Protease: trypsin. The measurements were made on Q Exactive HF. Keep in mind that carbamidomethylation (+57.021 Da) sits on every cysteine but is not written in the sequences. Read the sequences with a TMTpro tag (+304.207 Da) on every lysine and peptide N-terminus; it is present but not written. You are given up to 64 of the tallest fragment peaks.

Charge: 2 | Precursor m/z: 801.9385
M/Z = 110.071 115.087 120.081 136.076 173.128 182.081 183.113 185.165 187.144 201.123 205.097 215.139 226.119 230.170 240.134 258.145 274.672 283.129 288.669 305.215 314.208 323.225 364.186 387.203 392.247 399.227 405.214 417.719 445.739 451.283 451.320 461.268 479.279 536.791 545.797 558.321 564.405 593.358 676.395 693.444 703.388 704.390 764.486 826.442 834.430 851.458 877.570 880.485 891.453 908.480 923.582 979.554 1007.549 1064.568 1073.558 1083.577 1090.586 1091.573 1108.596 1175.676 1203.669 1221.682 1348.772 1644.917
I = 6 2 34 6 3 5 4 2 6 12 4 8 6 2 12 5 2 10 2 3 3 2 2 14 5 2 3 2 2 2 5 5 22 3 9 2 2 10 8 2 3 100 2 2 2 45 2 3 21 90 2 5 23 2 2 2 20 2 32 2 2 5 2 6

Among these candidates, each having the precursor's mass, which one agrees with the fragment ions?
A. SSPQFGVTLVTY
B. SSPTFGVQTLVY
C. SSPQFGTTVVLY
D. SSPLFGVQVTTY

Choice A, SSPQFGVTLVTY. Matched fragment ions of the b and y series: 10 for A, 4 for B, 6 for C and 4 for D.

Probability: 99%
Labelled peaks:
- 120.081: immonium F
- 136.076: immonium Y
- 173.128: VT-CO internal
- 182.081: y(1)
- 183.113: VT-H2O internal
- 187.144: TL-CO internal
- 201.123: VT internal
- 205.097: FG internal
- 215.139: TL internal
- 226.119: PQ internal
- 240.134: GVT-H2O internal
- 258.145: GVT internal
- 283.129: y(2)
- 305.215: tag ion
- 314.208: VTL internal
- 364.186: y(3)-H2O
- 392.247: b(1)
- 405.214: FGVT internal
- 451.283: a(2)
- 461.268: b(2)-H2O
- 479.279: b(2)
- 558.321: b(3)-H2O
- 676.395: a(4)
- 704.390: b(4)
- 834.430: b(5)-NH3
- 851.458: b(5)
- 880.485: a(6)
- 891.453: b(6)-NH3
- 908.480: b(6)
- 979.554: a(7)
- 1007.549: b(7)
- 1090.586: b(8)-H2O
- 1091.573: b(8)-NH3
- 1108.596: b(8)
- 1203.669: b(9)-H2O
- 1221.682: b(9)